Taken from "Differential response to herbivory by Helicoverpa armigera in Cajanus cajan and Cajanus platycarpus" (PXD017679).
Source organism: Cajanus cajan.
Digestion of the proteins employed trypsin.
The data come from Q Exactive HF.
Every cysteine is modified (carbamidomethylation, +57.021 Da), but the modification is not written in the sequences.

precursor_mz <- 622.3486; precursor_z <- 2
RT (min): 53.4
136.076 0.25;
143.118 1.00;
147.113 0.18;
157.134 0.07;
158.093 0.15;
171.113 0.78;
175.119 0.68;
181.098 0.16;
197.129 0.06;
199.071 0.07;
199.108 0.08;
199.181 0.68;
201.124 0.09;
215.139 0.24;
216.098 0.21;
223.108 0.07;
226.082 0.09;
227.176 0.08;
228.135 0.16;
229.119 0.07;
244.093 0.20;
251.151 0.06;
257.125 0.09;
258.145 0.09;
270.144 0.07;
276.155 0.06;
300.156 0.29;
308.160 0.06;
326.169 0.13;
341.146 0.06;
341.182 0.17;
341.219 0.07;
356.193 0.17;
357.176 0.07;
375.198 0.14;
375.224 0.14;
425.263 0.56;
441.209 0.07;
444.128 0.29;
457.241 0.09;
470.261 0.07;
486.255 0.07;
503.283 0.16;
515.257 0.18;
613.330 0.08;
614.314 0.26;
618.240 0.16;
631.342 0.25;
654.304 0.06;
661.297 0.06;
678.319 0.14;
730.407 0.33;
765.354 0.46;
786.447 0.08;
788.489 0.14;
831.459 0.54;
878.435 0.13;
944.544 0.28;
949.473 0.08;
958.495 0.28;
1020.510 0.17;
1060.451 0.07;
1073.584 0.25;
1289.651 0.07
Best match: AVELTVQQVEK (99%)
Monoisotopic mass: 1242.6820 Da
Precursor mass error: +0.5 ppm
Bond coverage: 9 of 10
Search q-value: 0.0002
Protein: cysteine desulfurase (KK1_013401, A0A151TJ57)
Protein positions: 417-427
Species: Cajanus cajan
Neutral mass: 1242.683 Da
Residues whose order the peaks leave open: A1-V2
Matched peaks: 143.12 a2, 171.11 b2, 831.46 y7, 730.41 y6, 300.16 b3, 944.54 y8, 614.31 y5-NH3, 1073.58 y9, 631.34 y5, 147.11 y1, 356.19 int. VQQ, 503.28 y4, 375.22 y3, 258.15 y2-H2O, 457.24 int. TVQQ, 613.33 y5-H2O, 486.26 y4-NH3, 357.18 int. QVE, 276.16 y2